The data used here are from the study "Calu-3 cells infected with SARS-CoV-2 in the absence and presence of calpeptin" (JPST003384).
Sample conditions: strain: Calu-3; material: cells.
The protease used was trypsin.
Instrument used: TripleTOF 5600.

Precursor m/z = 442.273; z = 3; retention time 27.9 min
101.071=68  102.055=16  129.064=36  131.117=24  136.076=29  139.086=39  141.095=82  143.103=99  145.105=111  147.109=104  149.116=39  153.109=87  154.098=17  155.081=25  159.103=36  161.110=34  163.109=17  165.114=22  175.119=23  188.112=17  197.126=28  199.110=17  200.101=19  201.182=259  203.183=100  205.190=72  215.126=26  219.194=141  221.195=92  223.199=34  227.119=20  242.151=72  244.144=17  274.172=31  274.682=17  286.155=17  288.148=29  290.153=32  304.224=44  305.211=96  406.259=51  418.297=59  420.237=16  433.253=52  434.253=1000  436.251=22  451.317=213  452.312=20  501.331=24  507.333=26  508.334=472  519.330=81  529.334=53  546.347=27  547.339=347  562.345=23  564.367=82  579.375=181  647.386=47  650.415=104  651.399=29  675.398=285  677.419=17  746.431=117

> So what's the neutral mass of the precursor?
1323.797 Da, i.e. (m/z − 1.00728) × 3.

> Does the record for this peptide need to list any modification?
Yes, namely an iTRAQ 8-plex tag on the N-terminus and an iTRAQ 8-plex tag on K7.

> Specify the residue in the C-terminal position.
Lysine, K.

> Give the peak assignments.
* 451.317 = y1+
* 508.334 = y2+
* 579.375 = y3+
* 650.415 = y4+
* 434.253 = b1+
* 547.339 = b2+
* 675.398 = b3+
* 746.431 = b4+
* 562.345 = y3-NH3+
* 529.334 = b2-H2O+
* 406.259 = a1+
* 129.064 = int(AG)
* 200.101 = int(QA)
* 242.151 = int(LQ)
* 101.071 = imm(Q)
* 102.055 = imm(E)
* 305.211 = whole tag

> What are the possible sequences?
(itraq8)-ELQAAGK(itraq8)
Reliability: firm, 99%
Runners-up: -

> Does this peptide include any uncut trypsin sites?
No site was missed.

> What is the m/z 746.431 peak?
m/z 746.431: b4+, the first 4 residues (ELQA), charge 1+.

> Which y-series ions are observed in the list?
y1, y2, y3 and y4.

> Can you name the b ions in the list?
b1, b2, b3 and b4.